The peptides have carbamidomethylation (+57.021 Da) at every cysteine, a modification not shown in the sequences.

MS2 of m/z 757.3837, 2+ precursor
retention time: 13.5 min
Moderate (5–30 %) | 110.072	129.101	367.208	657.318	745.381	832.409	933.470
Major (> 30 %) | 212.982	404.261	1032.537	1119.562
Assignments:
404.261 y3 +TRK
745.381 y6 +PED
832.409 y7 +S
933.470 y8 +T
1032.537 y9 +V
1119.562 y10 +S
657.318 y12 2+ +GH
129.101 y1-H2O
110.072 imm. H
Peptide call: TVGHSVTSPEDTRK
Confidence: 99%
Theoretical neutral mass: 1512.7532 Da; Matched intensity: 71%; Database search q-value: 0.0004; Precursor neutral mass: 1512.753 Da

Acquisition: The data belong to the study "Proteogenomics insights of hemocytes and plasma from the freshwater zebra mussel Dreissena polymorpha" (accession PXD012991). Sample origin: Dreissena polymorpha. Enzymatic digestion was performed using trypsin. Tandem mass spectra were obtained on Q Exactive.